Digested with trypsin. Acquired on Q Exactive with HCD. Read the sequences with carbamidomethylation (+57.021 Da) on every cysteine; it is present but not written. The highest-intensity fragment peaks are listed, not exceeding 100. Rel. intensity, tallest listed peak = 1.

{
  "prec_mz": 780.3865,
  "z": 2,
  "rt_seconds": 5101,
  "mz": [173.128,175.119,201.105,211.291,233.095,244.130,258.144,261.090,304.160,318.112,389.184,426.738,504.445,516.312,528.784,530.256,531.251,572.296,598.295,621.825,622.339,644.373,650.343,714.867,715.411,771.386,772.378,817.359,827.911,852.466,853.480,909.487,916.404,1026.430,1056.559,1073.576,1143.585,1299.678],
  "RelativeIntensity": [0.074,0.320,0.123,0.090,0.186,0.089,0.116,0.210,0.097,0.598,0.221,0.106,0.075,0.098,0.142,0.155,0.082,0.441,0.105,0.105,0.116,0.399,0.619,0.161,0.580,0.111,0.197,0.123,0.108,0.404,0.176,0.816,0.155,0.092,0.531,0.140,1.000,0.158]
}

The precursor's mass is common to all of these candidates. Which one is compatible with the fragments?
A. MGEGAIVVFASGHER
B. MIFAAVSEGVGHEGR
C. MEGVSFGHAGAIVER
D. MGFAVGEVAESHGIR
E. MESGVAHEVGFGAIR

C fits best.

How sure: firm
Assigned peaks: 175.119 y1 +R | 304.160 y2 +E | 516.312 y4 +IV | 644.373 y6 +GA | 715.411 y7 +A | 852.466 y8 +H | 426.738 y8²⁺ | 909.487 y9 +G | 1056.559 y10 +F | 528.784 y10²⁺ | 1143.585 y11 +S | 572.296 y11²⁺ | 621.825 y12²⁺ +V | 1299.678 y13 +G | 650.343 y13²⁺ | 714.867 y14²⁺ +E | 261.090 b2 +ME | 318.112 b3 +G | 916.404 b9 | 1026.430 b11-H2O | 233.095 a2 | 771.386 p-H2O²⁺ | 244.130 internal-GVS